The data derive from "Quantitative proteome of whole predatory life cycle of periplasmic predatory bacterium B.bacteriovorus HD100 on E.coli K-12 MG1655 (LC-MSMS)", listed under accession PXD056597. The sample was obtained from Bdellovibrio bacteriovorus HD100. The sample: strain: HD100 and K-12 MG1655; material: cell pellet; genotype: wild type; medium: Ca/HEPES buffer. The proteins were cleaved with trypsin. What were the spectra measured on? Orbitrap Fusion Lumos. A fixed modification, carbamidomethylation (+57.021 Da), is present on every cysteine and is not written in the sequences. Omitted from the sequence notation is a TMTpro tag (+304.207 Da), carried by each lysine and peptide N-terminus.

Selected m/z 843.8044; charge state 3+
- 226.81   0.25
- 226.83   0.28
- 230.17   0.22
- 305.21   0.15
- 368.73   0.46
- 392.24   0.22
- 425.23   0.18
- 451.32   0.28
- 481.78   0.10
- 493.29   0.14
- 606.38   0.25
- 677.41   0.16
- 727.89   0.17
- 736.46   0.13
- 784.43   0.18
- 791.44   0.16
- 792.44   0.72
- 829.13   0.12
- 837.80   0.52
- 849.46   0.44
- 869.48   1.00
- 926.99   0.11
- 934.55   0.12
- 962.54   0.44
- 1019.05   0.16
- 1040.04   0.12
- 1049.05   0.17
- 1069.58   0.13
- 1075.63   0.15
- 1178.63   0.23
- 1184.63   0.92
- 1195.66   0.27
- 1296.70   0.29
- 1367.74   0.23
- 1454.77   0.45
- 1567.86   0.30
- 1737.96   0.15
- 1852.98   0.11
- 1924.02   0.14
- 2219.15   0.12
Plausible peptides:
1) STLADGLLSATGSLSDREK, 99%
PTMs: only the fixed ones
Chemical formula: C95[13C]14H187N25[15N]4O38
Calculated monoisotopic mass: 2528.3943 Da
Backbone bonds with an ion: 13 of 18
From protein: Elongation factor 4 (lepA, P60930)
Location: 20-38
Organism: Bdellovibrio bacteriovorus
Measured neutral mass: 2528.391 Da
Order taken from the database: G12-D16, R17-E18
Peak labels: [(305.21, "tag ion"), (368.73, "y3²⁺"), (392.24, "b1"), (451.32, "y1"), (493.29, "b2"), (606.38, "b3"), (677.41, "b4"), (727.89, "y11²⁺"), (736.46, "y3"), (784.43, "y12²⁺"), (792.44, "b5"), (837.80, "precursor-H2O³⁺"), (849.46, "b6"), (869.48, "y14²⁺"), (926.99, "y15²⁺"), (934.55, "a7"), (962.54, "b7"), (1019.05, "y17²⁺"), (1040.04, "b18²⁺"), (1069.58, "y18²⁺"), (1075.63, "b8"), (1178.63, "y8-NH3"), (1195.66, "y8"), (1296.70, "y9"), (1367.74, "y10"), (1454.77, "y11"), (1567.86, "y12"), (1737.96, "y14"), (1852.98, "y15"), (1924.02, "y16")]